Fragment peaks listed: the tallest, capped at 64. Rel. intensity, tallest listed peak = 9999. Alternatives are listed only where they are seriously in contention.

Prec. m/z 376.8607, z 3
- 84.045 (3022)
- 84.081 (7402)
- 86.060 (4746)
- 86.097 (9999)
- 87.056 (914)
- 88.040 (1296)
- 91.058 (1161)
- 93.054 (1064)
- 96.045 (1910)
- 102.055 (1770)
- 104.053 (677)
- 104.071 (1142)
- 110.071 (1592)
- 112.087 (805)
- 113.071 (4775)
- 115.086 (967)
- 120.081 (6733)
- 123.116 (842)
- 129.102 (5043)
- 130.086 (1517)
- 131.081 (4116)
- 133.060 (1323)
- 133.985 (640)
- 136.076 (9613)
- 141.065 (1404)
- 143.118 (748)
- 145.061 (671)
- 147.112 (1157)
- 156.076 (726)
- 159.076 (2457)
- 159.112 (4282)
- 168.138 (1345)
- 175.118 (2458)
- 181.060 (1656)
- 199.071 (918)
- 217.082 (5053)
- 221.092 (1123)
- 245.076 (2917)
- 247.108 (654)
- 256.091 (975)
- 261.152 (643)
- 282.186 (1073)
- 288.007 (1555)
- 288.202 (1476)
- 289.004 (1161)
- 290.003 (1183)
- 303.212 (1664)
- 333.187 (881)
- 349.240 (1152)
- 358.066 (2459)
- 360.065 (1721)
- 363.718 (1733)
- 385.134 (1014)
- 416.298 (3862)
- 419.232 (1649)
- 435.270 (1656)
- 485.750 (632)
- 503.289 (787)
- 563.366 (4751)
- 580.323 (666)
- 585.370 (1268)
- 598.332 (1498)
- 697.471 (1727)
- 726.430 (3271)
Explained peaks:
y1 +K 147.112
y2 +R 303.212
y3 +I 416.298
y4 +F 563.366
y4 2+ 282.186
y5 +Y 726.430
y5 2+ 363.718
y7 2+ +DE 485.750
b2 +GT 159.076
y1-H2O 129.102
y1-NH3 130.086
y6-H2O 2+ 419.232
b2-H2O 141.065
b3-H2O 256.091
b4-H2O 385.134
a2 131.081
internal-TD-H2O 199.071
internal-TD 217.082
internal-DE 245.076
internal-YFIR 580.323
E-H2O immonium 84.045
K-NH3 immonium 84.081
L/I immonium 86.097
D immonium 88.040
E immonium 102.055
R-NH3 immonium 112.087
F immonium 120.081
Y immonium 136.076
Proposed sequence: GTDEYFIRK
ID confidence: almost certain
Modifications: none; Elemental formula: C51H77N13O16; Calculated monoisotopic mass: 1127.5611 Da; Explained intensity: 61%; Residues the ladder does not order: G1-T2, D3-E4

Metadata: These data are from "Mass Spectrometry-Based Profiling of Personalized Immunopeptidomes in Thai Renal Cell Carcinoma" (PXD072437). Sample species: Homo sapiens. Tissue pulverised and lysed; HLA class I complexes immunopurified with W6/32 antibody on Protein G; peptides eluted in 10% acetic acid; offline RP-HPLC into 11 pooled fractions; nano LC-MS/MS on Q Exactive, label-free. Sample details: material: kidney tumour tissue; clinical group: renal cell carcinoma; extract: HLA class I immunopeptides (W6/32 immunoprecipitation); fraction: 1. The workflow contained no protease digestion step. The data come from Q Exactive HF.